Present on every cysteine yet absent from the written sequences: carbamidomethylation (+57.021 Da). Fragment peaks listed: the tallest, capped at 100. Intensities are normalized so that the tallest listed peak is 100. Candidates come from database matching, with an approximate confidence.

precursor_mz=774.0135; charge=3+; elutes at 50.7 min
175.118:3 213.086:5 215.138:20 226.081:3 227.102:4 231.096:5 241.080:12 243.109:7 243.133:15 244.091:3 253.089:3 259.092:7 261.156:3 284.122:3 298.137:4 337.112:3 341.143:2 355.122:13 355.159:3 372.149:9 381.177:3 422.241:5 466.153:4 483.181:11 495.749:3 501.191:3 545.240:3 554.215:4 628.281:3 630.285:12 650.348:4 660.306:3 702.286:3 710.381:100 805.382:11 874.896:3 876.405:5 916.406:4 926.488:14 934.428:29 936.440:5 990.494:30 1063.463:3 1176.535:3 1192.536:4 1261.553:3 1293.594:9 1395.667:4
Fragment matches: 990.494 = y8; 926.488 = y8-64; 355.122 = b3-18; 241.080 = b2-18; 483.181 = b4-18; 1293.594 = y11; 372.149 = internal ENQ; 259.092 = b2; 231.096 = a2; 876.405 = y7-17; 422.241 = y3; 554.215 = b5-18; 298.137 = internal PEA; 650.348 = y5; 1192.536 = y10; 874.896 = y16^2+; 355.159 = internal AGPE; 495.749 = y8^2+; 501.191 = b4; 284.122 = internal GPE; 341.143 = internal DPQ
Putative IDs:
1. EENQAGPEATTSDPQDLDM[Oxidation]KK: 0.90
PTMs: oxidation on M19 | Molecular formula: C93H150N26O41S | Precursor mass error: +0.6 ppm | Explained intensity: 37% | Cleavages seen: 8 of 20 | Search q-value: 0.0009

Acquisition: The study's record names Macaca mulatta and Rattus norvegicus. The sample: material: dorsolateral prefrontal cortex; time: 19.5 years of age; age group: aged, low tau phosphorylation; extract: heat-stable fraction, total lysate (unenriched). Digested with trypsin. MS instrument: Q Exactive.